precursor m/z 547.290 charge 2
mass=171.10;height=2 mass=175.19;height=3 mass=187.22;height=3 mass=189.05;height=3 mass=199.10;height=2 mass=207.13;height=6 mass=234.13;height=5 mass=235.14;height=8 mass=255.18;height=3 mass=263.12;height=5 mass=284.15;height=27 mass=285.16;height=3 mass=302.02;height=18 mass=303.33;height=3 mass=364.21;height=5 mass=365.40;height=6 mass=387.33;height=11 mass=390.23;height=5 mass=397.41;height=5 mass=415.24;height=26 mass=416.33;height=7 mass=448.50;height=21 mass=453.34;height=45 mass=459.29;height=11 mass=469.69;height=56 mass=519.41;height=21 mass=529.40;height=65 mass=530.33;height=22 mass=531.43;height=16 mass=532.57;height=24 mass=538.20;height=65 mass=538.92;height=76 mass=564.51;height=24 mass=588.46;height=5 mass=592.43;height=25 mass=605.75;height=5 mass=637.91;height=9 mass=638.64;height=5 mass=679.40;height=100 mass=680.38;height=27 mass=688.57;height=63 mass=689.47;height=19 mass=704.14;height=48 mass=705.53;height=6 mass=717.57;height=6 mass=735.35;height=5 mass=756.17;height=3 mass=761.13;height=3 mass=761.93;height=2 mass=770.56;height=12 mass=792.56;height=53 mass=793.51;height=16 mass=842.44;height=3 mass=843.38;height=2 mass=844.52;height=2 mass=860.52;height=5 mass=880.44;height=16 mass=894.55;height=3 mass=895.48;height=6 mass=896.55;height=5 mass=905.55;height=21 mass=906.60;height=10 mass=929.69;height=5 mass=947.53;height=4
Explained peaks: y2 = 234.13 | y4 = 390.23 | y6 = 592.43 | y7 = 679.40 | y8 = 792.56 | y9 = 905.55 | y9++ = 453.34 | b2 = 189.05 | b3 = 302.02 | b4 = 415.24 | b9 = 860.52 | b10 = 947.53 | b2-H2O = 171.10 | b3-H2O = 284.15 | b9-H2O = 842.44 | a4 = 387.33 | prec-H2O++ = 538.20 | b4 iso1 = 416.33 | y7 iso1 = 680.38 | y8 iso1 = 793.51 | y9 iso1 = 906.60
Best hit: STLISSDGVSK, near certain, 99%
Calculated monoisotopic mass: 1092.5663 Da
Share of listed intensity explained: 44%
Bond coverage: 7 of 10
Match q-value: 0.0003
Taxon: Homo sapiens
Order not fixed by the main ion series: S1-T2, S6-D7, G8-V9

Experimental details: The origin of the sample is Homo sapiens. Sample conditions: strain: MCF-7; material: cells; extract: immunoprecipitate, in-gel trypsin digest. enzyme=trypsin. MS2 resolution: low (0.5 m/z tolerance).